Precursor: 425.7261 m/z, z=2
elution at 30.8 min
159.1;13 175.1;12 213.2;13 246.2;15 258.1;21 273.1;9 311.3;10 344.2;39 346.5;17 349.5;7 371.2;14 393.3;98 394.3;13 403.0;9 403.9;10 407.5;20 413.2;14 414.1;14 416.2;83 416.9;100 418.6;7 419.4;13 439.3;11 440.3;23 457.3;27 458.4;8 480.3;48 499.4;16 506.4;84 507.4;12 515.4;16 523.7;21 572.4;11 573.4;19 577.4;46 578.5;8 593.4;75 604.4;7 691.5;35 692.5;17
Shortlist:
- TGVLSMSR (99%)
Mods: none | Theoretical neutral mass: 849.4378 Da | Residues the ladder does not order: T1-G2, M6-S7
Interpreted peaks: y(1) at 175.1; y(3) at 393.3; y(4) at 480.3; y(5) at 593.4; b(2) at 159.1; b(3) at 258.1; b(4) at 371.2; b(5)-H2O at 440.3; prec-H2O++ at 416.9; y(3) M+1 at 394.3

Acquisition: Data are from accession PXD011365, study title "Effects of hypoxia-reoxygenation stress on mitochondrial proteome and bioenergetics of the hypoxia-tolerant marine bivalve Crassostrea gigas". The sample originates from Magallana gigas. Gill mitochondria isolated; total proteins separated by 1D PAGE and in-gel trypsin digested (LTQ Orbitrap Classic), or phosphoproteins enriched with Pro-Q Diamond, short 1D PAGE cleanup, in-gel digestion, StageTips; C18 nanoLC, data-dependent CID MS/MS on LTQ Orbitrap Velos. Sample conditions: material: gill mitochondria. enzyme=trypsin. These are CID spectra. Fragment m/z values are accurate only to about 0.5.